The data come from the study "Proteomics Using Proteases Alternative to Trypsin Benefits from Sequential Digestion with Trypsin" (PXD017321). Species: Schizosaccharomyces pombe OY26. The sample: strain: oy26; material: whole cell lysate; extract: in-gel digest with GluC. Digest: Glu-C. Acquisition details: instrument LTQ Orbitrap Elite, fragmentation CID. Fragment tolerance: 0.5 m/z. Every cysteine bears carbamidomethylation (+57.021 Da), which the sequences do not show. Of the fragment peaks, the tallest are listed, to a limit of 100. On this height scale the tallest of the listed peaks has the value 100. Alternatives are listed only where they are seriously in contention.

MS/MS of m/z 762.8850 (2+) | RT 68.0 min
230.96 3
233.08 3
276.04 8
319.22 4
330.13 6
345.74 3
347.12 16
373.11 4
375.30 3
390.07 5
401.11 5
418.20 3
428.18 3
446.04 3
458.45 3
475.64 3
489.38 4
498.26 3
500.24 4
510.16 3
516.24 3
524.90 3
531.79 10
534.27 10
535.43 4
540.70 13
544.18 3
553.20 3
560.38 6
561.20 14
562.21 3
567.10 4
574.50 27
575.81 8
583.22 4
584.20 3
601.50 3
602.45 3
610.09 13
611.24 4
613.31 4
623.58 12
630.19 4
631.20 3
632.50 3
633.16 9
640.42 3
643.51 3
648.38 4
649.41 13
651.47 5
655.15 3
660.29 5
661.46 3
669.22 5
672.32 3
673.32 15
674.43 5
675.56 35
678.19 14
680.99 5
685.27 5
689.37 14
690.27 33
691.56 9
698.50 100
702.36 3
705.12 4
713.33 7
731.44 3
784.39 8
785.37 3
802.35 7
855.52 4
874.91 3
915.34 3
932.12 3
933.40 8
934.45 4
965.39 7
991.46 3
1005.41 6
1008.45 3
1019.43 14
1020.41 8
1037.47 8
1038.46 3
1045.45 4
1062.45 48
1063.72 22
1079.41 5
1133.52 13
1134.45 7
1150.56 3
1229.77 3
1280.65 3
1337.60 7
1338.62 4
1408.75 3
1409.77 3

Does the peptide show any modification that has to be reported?
Modifications to report: none.

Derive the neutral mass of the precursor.
It comes to 1523.755 Da, via (m/z − 1.00728) × 2.

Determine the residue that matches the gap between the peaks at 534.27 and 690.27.
For a gap of 156.00, the match is arginine (R), with residue mass 156.10.

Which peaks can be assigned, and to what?
534.27	y4
690.27	y5
540.70	y8++
1150.56	y9
649.41	y10++
375.30	b4
991.46	b9
574.50	b10++
516.24	y4-H2O
672.32	y5-H2O
673.32	y5-NH3
802.35	y6-NH3
1062.45	y8-NH3
1133.52	y9-NH3
1280.65	y10-NH3
1337.60	y11-NH3
1408.75	y12-NH3
428.18	b5-H2O
347.12	a4
418.20	a5
689.37	b12++ or b7-NH3
535.43	y4 13C
674.43	y5-NH3 13C
1134.45	y9-NH3 13C
1338.62	y11-NH3 13C
1409.77	y12-NH3 13C

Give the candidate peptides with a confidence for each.
VAGFAPYERRVME - 99%